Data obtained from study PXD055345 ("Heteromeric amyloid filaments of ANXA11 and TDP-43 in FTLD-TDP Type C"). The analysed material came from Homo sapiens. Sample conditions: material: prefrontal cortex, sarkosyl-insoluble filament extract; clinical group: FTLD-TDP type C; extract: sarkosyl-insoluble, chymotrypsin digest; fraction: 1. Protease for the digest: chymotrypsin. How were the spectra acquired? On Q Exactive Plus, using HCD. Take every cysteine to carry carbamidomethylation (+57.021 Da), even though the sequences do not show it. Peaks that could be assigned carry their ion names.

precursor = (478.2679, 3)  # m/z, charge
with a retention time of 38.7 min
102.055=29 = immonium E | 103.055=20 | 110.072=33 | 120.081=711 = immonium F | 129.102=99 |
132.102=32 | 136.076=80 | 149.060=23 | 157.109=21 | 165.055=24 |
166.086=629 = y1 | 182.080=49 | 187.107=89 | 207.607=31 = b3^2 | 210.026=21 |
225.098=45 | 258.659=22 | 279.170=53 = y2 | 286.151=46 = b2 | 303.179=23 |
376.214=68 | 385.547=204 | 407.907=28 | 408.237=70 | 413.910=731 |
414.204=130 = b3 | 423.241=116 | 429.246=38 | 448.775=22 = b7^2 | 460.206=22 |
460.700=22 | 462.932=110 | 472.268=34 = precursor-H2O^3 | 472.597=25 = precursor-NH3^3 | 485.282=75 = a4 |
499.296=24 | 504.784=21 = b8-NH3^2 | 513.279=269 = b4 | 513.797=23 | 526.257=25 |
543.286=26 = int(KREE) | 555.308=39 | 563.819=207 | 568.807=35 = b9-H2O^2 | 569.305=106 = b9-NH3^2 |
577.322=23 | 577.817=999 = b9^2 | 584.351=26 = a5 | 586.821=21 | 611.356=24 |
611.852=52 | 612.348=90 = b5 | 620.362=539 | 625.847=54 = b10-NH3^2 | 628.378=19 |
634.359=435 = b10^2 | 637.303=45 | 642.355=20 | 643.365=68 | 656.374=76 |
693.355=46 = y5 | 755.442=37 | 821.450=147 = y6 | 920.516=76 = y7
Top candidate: REQVVKREELF
Assignment confidence: 99%
Other candidates: nothing close
Monoisotopic mass: 1431.7834 Da; Mass error: -1.1 ppm; Share of listed intensity explained: 56%; Cleavages seen: 8 of 10; From protein: Aldo-keto reductase family 1 member B1 (AKR1B1, P15121); Location: 64-74; Protein's organism: Homo sapiens